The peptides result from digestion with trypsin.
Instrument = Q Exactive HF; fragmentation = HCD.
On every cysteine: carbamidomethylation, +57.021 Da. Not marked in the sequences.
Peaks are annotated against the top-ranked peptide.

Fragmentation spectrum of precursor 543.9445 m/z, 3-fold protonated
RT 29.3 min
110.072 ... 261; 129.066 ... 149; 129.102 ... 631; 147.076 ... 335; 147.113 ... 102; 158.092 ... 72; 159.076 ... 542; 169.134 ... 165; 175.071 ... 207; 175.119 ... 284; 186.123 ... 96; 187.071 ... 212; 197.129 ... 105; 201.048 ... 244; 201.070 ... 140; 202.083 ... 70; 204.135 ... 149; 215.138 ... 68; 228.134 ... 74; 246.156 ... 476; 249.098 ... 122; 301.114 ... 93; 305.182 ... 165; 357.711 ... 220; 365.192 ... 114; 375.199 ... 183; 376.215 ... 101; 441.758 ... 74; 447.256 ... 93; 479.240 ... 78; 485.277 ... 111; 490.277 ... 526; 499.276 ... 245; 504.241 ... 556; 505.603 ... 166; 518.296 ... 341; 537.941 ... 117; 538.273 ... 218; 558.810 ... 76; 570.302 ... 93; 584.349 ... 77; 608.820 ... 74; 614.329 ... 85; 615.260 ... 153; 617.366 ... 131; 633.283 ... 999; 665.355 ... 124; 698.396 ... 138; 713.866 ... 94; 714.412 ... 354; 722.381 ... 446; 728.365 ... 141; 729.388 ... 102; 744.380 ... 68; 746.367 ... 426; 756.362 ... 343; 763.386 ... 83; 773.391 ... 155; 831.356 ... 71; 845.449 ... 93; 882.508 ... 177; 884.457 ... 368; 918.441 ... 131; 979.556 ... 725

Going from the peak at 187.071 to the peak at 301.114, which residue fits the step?
Observed 114.043, residue mass 114.043, matched to asparagine (N).

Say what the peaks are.
175.119 is y1 +R; 246.156 is y2 +A; 375.199 is y3 +E; 504.241 is y4 +E; 633.283 is y5 +E; 746.367 is y6 +L; 608.820 is y10++; 665.355 is y11++ +L; 722.381 is y12++ +N; 505.603 is y13+++ +A; 187.071 is b2 +DA; 301.114 is b3 +N; 570.302 is b5 +LR; 756.362 is b7 +GE; 884.457 is b8 +K; 499.276 is b9++ +L; 728.365 is b13++; 158.092 is y1-NH3; 713.866 is y12-NH3++; 159.076 is a2; 537.941 is p-H2O+++; 538.273 is p-NH3+++; 228.134 is internal NL

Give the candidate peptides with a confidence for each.
- DANLRGEKLEEEAR (confidence 99%)